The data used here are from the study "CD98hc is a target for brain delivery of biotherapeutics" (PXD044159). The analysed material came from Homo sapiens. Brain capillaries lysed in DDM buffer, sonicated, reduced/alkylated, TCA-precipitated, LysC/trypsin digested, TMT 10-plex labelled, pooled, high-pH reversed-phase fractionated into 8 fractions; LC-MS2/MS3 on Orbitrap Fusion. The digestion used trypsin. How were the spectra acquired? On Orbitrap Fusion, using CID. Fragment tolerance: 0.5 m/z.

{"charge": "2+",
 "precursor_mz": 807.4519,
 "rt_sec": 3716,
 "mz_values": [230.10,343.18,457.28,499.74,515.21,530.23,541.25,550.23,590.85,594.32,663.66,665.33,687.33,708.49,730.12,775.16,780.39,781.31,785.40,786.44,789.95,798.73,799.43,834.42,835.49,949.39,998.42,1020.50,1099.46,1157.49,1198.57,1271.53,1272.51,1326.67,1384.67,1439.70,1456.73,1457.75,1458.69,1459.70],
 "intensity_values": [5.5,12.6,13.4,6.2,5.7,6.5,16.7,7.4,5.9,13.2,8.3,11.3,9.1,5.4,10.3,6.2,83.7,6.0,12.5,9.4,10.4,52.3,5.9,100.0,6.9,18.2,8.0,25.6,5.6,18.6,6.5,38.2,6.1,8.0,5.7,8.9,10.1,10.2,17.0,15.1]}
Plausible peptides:
  [+229.1629]-INHADFATVQLR - 0.99
Modified residues: a TMT 6/10/11-plex tag on the N-terminus
Elemental formula: C69[13C]4H117N20[15N]O20
Calculated mass: 1612.8888 Da
Precursor error: +0.3 ppm
Matched intensity: 78%
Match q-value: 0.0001
Species: Homo sapiens
Stretches of unproven order: none
Matched peaks: b1 = 343.18; b2 = 457.28; b7 2+ = 499.74; y4 = 515.21; b8-H2O 2+ = 541.25; b8 2+ = 550.23; b9-H2O 2+ = 590.85; b3 = 594.32; b4 = 665.33; y6 = 687.33; b5 = 780.39; b5 isotope = 781.31; parent-H2O 2+ = 798.73; y7 = 834.42; y7 isotope = 835.49; y8 = 949.39; b7 = 998.42; y9 = 1020.50; b8 = 1099.46; y10 = 1157.49; b9 = 1198.57; y11 = 1271.53; y11 isotope = 1272.51; b10 = 1326.67; b11 = 1439.70